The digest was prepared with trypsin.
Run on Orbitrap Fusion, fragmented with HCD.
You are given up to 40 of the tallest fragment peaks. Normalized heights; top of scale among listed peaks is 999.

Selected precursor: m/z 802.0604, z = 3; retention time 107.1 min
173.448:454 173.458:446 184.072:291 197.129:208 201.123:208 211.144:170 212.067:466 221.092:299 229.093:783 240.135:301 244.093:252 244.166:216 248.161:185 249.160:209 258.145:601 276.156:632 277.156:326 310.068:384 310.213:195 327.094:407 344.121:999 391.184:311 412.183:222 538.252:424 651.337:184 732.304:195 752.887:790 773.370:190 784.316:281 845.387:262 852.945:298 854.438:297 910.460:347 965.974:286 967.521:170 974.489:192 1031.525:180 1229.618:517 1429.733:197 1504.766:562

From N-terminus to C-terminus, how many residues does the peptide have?
It has 21 residues.

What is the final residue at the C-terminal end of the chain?
K, that is, lysine.

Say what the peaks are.
276.156 (y2), 391.184 (y3), 538.252 (y4), 651.337 (y5), 1504.766 (y13), 752.887 (y13(2+)), 852.945 (y15(2+)), 910.460 (y16(2+)), 974.489 (y17(2+)), 229.093 (b2), 344.121 (b3), 258.145 (y2-H2O), 965.974 (y17-NH3(2+)), 212.067 (b2-NH3), 327.094 (b3-NH3), 201.123 (int SL), 211.144 (int LP), 244.093 (int QD)

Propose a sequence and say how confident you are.
NNDLQDSLPSADRVVEIFDEK
Estimated confidence: very strong, 99%

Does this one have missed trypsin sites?
The peptide has 1, after R13.

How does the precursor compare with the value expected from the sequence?
The theoretical value, m/z 802.0591, yields a relative error of +1.7 ppm.

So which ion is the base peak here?
mz=344.121; ion=b3; description=the first 3 residues (NND), charge 1+

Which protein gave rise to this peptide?
ABC transporter, ATP-binding protein (lmrA, D5RAK7), residues 303 to 323.